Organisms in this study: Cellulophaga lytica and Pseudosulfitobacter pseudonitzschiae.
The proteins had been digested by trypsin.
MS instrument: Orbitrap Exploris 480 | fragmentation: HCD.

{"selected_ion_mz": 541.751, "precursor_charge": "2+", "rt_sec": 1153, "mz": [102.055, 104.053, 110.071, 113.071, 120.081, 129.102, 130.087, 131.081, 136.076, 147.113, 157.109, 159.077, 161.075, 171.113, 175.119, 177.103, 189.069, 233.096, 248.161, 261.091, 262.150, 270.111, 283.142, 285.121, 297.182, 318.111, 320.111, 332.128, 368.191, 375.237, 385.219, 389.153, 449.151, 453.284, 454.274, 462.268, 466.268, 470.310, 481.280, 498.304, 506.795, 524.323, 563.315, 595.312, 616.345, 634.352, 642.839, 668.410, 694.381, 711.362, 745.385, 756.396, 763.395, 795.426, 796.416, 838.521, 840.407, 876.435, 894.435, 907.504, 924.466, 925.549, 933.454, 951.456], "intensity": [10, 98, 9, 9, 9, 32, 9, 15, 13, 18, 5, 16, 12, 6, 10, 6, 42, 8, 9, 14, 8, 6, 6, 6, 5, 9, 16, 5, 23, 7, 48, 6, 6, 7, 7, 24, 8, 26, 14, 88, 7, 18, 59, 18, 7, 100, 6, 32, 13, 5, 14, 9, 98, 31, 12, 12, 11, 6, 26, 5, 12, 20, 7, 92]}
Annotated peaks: 175.12 -> y1; 262.15 -> y2; 375.24 -> y3; 462.27 -> y4; 563.32 -> y5; 634.35 -> y6; 763.40 -> y7; 894.44 -> y8; 951.46 -> y9; 189.07 -> b2; 320.11 -> b3; 449.15 -> b4; 157.11 -> y1-H2O; 616.35 -> y6-H2O; 745.39 -> y7-H2O; 933.45 -> y9-H2O; 161.08 -> a2; 233.10 -> ME-CO internal; 261.09 -> ME internal; 318.11 -> GME internal; 332.13 -> MEA internal; 102.06 -> immonium E; 104.05 -> immonium M
Potential peptides:
1. MGMEATSLSR: 99%
Formula: C42H75N13O16S2; Monoisotopic mass: 1081.4896 Da; Taxon: Cellulophaga lytica
Likely also present: ASETVEAFTK (2+), giving 147.11 -> y1; 159.08 -> b2; 248.16 -> y2; 466.27 -> y4; 595.31 -> y5; 694.38 -> y6; 795.43 -> y7; 924.47 -> y8